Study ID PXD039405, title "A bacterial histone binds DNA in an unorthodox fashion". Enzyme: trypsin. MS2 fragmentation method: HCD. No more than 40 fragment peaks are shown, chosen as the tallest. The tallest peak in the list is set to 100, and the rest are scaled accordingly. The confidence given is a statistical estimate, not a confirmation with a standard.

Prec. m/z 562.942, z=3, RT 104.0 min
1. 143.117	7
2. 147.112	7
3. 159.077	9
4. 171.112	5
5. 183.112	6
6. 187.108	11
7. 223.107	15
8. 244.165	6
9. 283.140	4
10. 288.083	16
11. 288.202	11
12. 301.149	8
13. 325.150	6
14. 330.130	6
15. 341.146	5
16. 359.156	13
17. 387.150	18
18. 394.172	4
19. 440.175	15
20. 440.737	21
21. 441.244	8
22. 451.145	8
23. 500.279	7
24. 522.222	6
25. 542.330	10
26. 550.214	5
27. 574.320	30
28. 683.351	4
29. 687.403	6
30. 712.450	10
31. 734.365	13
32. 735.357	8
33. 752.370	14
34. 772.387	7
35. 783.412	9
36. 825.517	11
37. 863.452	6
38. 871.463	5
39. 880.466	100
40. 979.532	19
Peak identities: 147.112 [y1+ +K], 783.412 [y6+], 880.466 [y7+ +P], 440.737 [y7++], 979.532 [y8+ +V], 159.077 [b2+ +AS], 288.083 [internal-GDD], 330.130 [internal-DDV], 387.150 [internal-GDDV], 451.145 [internal-YGDD], 734.365 [internal-PAFRFD]
ID: ASYGDDVVPAFRFDK (good)
Modifications: none
Calculated monoisotopic mass: 1685.8049 Da
Intensity explained: 47%
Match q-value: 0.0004
Observed mass: 1685.804 Da
Residues whose order the peaks leave open: A1-S2, Y3-V7, A10-D14